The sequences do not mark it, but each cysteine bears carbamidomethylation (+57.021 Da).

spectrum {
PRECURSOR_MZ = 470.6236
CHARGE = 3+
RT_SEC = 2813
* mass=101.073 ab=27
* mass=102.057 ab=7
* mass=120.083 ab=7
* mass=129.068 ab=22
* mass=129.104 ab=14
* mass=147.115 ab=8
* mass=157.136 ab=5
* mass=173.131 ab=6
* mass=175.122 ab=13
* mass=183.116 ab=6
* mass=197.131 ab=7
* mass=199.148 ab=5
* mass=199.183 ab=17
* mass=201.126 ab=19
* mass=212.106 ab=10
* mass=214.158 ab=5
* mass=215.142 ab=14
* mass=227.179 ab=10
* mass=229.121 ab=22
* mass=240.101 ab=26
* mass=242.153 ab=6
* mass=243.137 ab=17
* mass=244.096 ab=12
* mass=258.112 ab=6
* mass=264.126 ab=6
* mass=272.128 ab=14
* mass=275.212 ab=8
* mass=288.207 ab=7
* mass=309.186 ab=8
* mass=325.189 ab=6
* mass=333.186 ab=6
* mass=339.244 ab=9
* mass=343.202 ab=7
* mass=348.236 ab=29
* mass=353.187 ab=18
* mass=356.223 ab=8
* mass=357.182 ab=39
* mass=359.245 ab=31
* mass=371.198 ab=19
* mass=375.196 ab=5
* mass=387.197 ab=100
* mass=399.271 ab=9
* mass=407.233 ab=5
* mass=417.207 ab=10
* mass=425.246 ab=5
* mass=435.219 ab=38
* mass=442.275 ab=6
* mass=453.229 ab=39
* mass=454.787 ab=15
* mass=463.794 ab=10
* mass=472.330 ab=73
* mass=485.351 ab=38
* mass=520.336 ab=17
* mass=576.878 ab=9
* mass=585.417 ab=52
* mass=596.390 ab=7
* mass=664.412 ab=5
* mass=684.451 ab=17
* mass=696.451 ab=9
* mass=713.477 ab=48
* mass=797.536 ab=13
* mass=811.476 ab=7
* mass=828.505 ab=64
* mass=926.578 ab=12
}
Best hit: EQLLELAQPLKK
Certainty: 0.99
Modified residues: none
Calculated mass: 1408.8290 Da
Error: +14.2 ppm
Cleavages seen: 8 of 11
Protein's organism: Carnobacterium divergens
Order taken from the database: E1-Q2, A7-Q8, P9-L10
Peak labels: 485.351 y(4), 101.073 imm. Q, 240.101 b(2)-H2O, 371.198 b(3), 353.187 b(3)-H2O, 684.451 y(6), 520.336 y(9)^2, 454.787 y(8)-H2O^2, 129.104 y(1)-H2O, 797.536 y(7), 926.578 y(8), 463.794 y(8)^2, 576.878 y(10)^2, 399.271 y(7)^2, 339.244 int(PLK), 356.223 int(LLE), 147.115 y(1), 275.212 y(2), 343.202 a(3), 596.390 y(5)-NH3, 102.057 a(1), 258.112 b(2)
Further peaks fit a co-eluting peptide: IDQIIALR, charge 2, m/z 471.30; its peaks: 175.122 y(1), 229.121 b(2), 288.207 y(2), 357.182 b(3), 359.245 y(3), 472.330 y(4), 585.417 y(5), 713.477 y(6), 828.505 y(7)

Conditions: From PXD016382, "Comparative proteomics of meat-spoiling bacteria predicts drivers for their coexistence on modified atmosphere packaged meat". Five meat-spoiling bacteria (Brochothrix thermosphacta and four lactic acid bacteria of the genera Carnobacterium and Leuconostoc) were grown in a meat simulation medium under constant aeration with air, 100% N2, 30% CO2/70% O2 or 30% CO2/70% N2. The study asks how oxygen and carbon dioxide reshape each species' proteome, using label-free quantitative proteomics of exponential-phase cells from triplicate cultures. Recorded for this sample: material: bacterial cells; medium: meat simulation medium; time: exponential growth phase. enzyme=trypsin. Fragmentation was carried out by HCD, with Q Exactive HF-X as the instrument.